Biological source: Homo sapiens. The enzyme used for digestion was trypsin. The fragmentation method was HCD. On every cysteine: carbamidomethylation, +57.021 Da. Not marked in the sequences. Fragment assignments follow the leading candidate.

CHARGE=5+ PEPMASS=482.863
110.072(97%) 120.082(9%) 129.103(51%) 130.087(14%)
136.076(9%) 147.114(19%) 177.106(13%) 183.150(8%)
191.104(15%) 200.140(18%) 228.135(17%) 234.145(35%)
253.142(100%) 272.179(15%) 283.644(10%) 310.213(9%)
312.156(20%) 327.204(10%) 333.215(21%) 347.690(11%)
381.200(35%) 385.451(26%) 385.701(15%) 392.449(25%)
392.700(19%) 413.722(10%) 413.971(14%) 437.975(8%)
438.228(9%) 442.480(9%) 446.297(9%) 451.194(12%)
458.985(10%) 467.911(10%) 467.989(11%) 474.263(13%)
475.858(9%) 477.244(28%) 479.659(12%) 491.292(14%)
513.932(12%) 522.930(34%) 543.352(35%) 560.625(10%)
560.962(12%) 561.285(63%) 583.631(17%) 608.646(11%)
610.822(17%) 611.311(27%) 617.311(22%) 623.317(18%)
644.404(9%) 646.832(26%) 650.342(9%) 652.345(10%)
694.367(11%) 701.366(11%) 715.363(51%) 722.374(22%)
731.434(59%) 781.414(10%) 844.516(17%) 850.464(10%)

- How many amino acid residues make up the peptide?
  22 amino acid residues.

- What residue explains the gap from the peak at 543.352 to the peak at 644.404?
  The gap comes to 101.052. The residue that fits is threonine (T), residue mass 101.048.

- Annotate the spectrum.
    147.114 y1 +K
  234.145 y2 +S
  333.215 y3 +V
  446.297 y4 +L
  543.352 y5 +P
  272.179 y5++
  644.404 y6 +T
  731.434 y7 +S
  844.516 y8 +I
  491.292 y9++ +H
  381.200 b3 +RSH
  191.104 b3++
  283.644 b5++ +AN
  312.156 b6++ +G
  722.374 b7 +V
  850.464 b8 +K
  474.263 b9++ +P
  646.832 b12++ +DVM
  715.363 b13++ +H
  477.244 b13+++
  522.930 b14+++ +H
  560.625 b15+++ +I
  623.317 b17+++ +ST
  129.103 y1-H2O
  130.087 y1-NH3
  310.213 int(PLV)
  110.072 immonium H
  560.962 b15+++ iso1

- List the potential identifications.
  RSHANGVKPDVMHHISTPLVSK, 99%